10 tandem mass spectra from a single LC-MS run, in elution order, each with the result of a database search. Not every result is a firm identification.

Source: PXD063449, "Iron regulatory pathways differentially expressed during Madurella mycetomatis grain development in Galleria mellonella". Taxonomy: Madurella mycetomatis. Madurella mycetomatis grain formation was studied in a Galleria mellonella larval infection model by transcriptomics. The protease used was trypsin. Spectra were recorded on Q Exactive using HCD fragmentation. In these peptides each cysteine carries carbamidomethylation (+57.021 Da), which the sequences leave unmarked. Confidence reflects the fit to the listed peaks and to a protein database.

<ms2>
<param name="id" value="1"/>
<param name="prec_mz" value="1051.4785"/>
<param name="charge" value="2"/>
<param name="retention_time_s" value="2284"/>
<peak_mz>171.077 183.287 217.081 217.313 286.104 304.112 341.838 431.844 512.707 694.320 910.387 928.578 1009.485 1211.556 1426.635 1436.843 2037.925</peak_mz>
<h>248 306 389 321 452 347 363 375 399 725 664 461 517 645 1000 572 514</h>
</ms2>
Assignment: TDSVSSVNTTTVTDNEEFR [0.90]
Error: -1.1 ppm
Source protein: Activator of Hsp90 ATPase AHSA1-like N-terminal domain-containing protein (MMYC01_209706, A0A175VRY3)
Protein's organism: Madurella mycetomatis
Neutral mass: 2100.942 Da
Stretches of unproven order: T1-D2, V4-V7, N8-T9, T10-V12, T13-D14, N15-R19
Marked peaks:
1426.635,y12
694.320,y5
910.387,y7
1211.556,y10
286.104,b3-H2O
217.081,b2
304.112,b3

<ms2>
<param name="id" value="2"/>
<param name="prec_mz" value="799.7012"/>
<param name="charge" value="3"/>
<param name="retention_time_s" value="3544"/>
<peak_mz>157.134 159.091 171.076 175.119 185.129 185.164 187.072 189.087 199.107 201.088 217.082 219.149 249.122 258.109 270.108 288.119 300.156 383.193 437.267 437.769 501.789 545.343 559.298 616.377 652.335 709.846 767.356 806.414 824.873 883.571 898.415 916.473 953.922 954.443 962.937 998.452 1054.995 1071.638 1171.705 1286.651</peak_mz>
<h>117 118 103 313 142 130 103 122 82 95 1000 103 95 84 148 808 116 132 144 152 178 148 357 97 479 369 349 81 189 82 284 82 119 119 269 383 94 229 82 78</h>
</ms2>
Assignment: TDALAEFDDDADDETRASLGIR with an M+1 precursor [0.99]
Source protein: Nucleolar protein 58 (MMYC01_210313, A0A175VP80)
Protein's organism: Madurella mycetomatis
Neutral mass: 2396.082 Da (M+1 peak)
Stretches of unproven order: T1-D2, A11-D12, T15-R16, S18-I21
Marked peaks:
217.082,b2
288.119,b3
652.335,y12^2
998.452,y18^2
709.846,y13^2
559.298,y10^2
767.356,y14^2
175.119,y1
898.415,y16^2
962.937,y17^2
824.873,y15^2
501.789,y9^2
437.769,y8^2 M+1
545.343,y5
270.108,b3-H2O
437.267,y8^2
185.129,int(AL)
383.193,b4-H2O
189.087,a2
953.922,y17-H2O^2
157.134,int(AL-CO)
300.156,int(DAL)
187.072,int(DA)
616.377,y6
201.088,int(AE)
1054.995,y19^2
1286.651,y12-NH3

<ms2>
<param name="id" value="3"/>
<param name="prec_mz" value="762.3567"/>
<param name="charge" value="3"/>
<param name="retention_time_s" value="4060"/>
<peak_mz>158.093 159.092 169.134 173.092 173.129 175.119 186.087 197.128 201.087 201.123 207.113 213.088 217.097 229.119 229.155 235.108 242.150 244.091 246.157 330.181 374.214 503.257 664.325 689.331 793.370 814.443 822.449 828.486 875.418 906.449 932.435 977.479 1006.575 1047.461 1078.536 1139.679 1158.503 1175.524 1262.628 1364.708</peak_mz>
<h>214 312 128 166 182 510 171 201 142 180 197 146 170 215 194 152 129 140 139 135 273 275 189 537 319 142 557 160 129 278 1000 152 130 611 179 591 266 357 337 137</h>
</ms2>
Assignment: NASASGTSAFGAPSTAIEQVMMR with an M+1 precursor [0.50] / N[Deamidated]ASASGTSAFGAPSTAIEQVMMR [0.40]
Deamidation and a 13C precursor both add about 1 Da.
Source protein: Large ribosomal subunit protein uL2m (MMYC01_201010, A0A175WDF4)
Protein's organism: Madurella mycetomatis
Neutral mass: 2284.048 Da (M+1 peak)
Marked peaks (top candidate):
175.119,y1
1262.628,y11
793.370,y6
906.449,y7
158.093,a2
664.325,y5
1078.536,y9
186.087,b2
977.479,y8

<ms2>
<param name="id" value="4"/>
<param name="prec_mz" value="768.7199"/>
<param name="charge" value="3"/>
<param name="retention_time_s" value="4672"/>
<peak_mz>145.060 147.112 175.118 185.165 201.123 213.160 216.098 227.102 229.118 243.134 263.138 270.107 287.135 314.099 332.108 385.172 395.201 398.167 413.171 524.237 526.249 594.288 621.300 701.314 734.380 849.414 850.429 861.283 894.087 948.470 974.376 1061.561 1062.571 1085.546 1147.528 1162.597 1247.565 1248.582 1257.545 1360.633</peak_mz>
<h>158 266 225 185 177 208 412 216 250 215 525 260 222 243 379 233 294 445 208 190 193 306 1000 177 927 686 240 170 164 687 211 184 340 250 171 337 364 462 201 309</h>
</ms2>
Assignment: ESDVLSPGDQLTIVDLPEYGR with an M+1 precursor [0.99]
Source protein: Omega-amidase NIT2 (MMYC01_209336, A0A175VRW9)
Protein's organism: Madurella mycetomatis
Neutral mass: 2303.138 Da (M+1 peak)
Stretches of unproven order: E1-D3, V4-L11, Y19-G20
Marked peaks:
621.300,y5
734.380,y6
948.470,y8
849.414,y7
398.167,int(PGDQ)
332.108,b3
1062.571,y9 M+1
1162.597,y10
395.201,y3
270.107,int(PGD)
229.118,int(DL)
314.099,b3-H2O
175.118,y1
227.102,int(PE)
213.160,int(VL)
413.171,b4-H2O
526.249,b5-H2O
524.237,y4
185.165,int(VL-CO)
1061.561,y9
201.123,int(LS)

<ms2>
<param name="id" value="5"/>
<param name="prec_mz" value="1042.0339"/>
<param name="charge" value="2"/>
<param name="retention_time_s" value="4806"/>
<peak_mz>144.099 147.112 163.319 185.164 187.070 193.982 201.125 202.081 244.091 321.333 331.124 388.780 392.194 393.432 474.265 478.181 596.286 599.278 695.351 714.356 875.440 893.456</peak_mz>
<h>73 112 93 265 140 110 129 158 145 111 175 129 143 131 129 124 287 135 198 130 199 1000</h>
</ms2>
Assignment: VLSGGEFAIDSIPTVGFNMK with an M+1 precursor [0.90]
Source protein: ADP-ribosylation factor-like protein 8 (MMYC01_202603, A0A175WB94)
Protein's organism: Madurella mycetomatis
Neutral mass: 2082.053 Da (M+1 peak)
Stretches of unproven order: V1-I12, P13-T14, G16-F17, N18-M19
Marked peaks:
893.456,y8
596.286,y5
185.164,a2
875.440,y8-H2O
695.351,y6
331.124,int(SGGE)
202.081,int(SGG)
244.091,int(GGE)
392.194,y3
187.070,int(GE)
201.125,int(LS)
147.112,y1

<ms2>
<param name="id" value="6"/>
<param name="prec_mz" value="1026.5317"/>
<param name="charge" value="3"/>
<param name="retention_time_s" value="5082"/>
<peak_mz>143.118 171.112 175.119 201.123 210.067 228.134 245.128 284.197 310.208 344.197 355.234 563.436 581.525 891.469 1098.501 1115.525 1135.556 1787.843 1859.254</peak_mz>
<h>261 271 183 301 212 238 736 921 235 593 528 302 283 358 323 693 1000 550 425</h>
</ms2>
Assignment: GLLAVPFVLYSQPHGVFDGQGMSSLAQTR with an M+2 precursor [0.60]
Neutral mass: 3076.573 Da (M+2 peak)
Marked peaks:
1135.556,y11
284.197,b3
245.128,int(PF)
344.197,int(VPF)
1787.843,y17
355.234,b4
201.123,int(SL)
171.112,b2
143.118,a2
175.119,y1

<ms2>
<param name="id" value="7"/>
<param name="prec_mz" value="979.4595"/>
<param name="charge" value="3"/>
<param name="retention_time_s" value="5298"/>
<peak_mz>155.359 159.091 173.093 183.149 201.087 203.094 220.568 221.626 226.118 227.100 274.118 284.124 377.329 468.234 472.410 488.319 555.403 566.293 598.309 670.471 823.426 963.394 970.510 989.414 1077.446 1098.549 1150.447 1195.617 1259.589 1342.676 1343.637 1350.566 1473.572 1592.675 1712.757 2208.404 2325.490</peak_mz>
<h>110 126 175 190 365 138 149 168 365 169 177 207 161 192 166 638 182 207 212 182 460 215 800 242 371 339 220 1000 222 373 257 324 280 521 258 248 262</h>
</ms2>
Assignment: AEAEEEFRDLCLEFPQFGYDVLTR with an M+2 precursor [0.90]
Source protein: BTB domain-containing protein (MMYC01_204159, A0A175W635)
Protein's organism: Madurella mycetomatis
Neutral mass: 2935.357 Da (M+2 peak)
Stretches of unproven order: A1-E2, A3-D9, L10-C11, L12-E13, G18-D20, V21-R24
Marked peaks:
1195.617,y10
970.510,y8
488.319,y4
1592.675,b13
823.426,y7
1342.676,y11
1077.446,b9
201.087,b2
226.118,int(PQ)
1098.549,y9
1350.566,b11
598.309,y10^2
173.093,a2

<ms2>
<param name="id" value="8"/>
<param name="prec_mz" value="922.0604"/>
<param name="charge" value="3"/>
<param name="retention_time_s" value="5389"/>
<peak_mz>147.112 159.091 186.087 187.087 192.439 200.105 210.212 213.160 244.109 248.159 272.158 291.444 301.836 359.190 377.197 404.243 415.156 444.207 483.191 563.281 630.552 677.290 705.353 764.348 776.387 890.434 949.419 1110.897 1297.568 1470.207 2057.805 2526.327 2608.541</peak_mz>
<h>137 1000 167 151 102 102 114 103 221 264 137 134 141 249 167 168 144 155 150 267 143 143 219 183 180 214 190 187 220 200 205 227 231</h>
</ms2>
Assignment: GWAN[Deamidated]AGAEYVEWMDEYNAAAWETK with an M+1 precursor [0.90]
Source protein: Arsenical-resistance protein 2 (MMYC01_205954, A0A175W217)
Protein's organism: Madurella mycetomatis
Neutral mass: 2763.159 Da (M+1 peak)
Stretches of unproven order: G1-W2, A3-M13, D14-Y16
Marked peaks:
159.091,immonium W
563.281,y4
248.159,y2
359.190,y3-H2O
244.109,b2
1297.568,y11
705.353,y6
890.434,y8
776.387,y7
377.197,y3
186.087,int(NA)
483.191,b5-H2O
147.112,y1

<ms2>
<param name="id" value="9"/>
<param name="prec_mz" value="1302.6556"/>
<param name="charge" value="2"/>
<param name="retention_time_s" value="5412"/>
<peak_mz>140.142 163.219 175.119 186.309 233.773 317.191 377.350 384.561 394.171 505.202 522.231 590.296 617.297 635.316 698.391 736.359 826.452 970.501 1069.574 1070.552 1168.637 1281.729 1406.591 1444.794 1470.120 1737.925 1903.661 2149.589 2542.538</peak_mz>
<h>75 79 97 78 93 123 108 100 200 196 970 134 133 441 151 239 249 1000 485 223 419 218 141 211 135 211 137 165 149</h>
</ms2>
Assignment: QPANQLTDYEYIVVGSGAGGGPLAAR [0.90]
Error: -0.5 ppm
Source protein: Oxygen-dependent choline dehydrogenase (MMYC01_203429, A0A175W912)
Protein's organism: Madurella mycetomatis
Neutral mass: 2603.297 Da
Stretches of unproven order: Q1-E10, G15-S16, G17-A18, G19-L23
Marked peaks:
970.501,y12
522.231,b5-NH3
1069.574,y13
635.316,b6-NH3
1168.637,y14
826.452,y10
736.359,b7-NH3
1281.729,y15
1444.794,y16
394.171,b4-NH3
698.391,y8
317.191,y3
175.119,y1

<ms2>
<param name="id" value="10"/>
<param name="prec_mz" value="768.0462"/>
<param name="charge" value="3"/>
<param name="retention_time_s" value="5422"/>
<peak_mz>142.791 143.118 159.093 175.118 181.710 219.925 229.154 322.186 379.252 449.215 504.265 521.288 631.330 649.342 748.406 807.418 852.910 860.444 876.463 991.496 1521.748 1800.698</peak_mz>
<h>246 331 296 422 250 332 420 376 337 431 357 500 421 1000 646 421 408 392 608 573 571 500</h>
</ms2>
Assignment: AQNVAFFGLESFDQVQQAFR [0.90]
Error: -0.5 ppm
Source protein: D-2-hydroxyglutarate dehydrogenase, mitochondrial (MMYC01_201184, A0A175WFG8)
Protein's organism: Madurella mycetomatis
Neutral mass: 2301.117 Da
Stretches of unproven order: A1-F6, F7-F12, Q17-A18
Marked peaks:
649.342,y5
748.406,y6
876.463,y7
991.496,y8
521.288,y4
175.118,y1
631.330,b6
322.186,y2
504.265,y4-NH3